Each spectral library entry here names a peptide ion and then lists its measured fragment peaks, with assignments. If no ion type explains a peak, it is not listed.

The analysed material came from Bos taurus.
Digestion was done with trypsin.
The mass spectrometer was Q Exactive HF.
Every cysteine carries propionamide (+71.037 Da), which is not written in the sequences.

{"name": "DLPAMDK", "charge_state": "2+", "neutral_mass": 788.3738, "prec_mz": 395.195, "ions": [[70.066,45,"imm(P)"],[84.081,13,"imm(K-NH3)"],[86.097,58,"imm(L/I)"],[88.040,2,"a1+"],[104.053,6,"imm(M)"],[129.102,13,"y1-H2O+"],[130.086,6,"y1-NH3+"],[141.102,8,"internal-PA-CO"],[147.113,13,"y1+"],[169.097,16,"internal-PA"],[201.123,100,"a2+"],[229.118,12,"b2+"],[262.140,8,"y2+"],[281.139,44,"y5++"],[300.138,2,"internal-PAM"],[318.112,2,"internal-AMD"],[393.179,9,"y3+"],[415.162,11,"internal-PAMD"],[464.216,12,"y4+"],[561.269,37,"y5+"]]}
Estimated confidence: 98%

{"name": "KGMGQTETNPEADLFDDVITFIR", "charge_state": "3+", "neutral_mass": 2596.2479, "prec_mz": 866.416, "ions": [[187.144,14,"internal-IT-CO"],[197.129,14,"internal-IT-H2O"],[199.108,14,"internal-PE-CO"],[201.123,23,"internal-DL-CO"],[215.138,10,"internal-IT"],[216.097,11,"internal-TN"],[227.103,44,"internal-PE"],[229.118,13,"internal-DL"],[288.203,10,"y2+"],[298.139,24,"internal-PEA"],[413.165,57,"internal-PEAD"],[435.268,12,"y3+"],[536.316,30,"y4+"],[649.408,42,"y5+"],[680.295,23,"b13++"],[748.466,18,"y6+"],[833.387,15,"b8+"],[863.486,31,"y7+"],[930.402,25,"b9-NH3+"],[947.420,100,"b9+"],[978.525,78,"y8+"],[1044.493,12,"b10+"],[1125.593,96,"y9+"],[1238.665,14,"y10+"],[1239.664,15,"y10+ isotope"],[1353.695,25,"y11+"],[1359.571,25,"b13+"],[1424.719,16,"y12+"],[1472.662,15,"b14+"]]}
Estimated confidence: 90%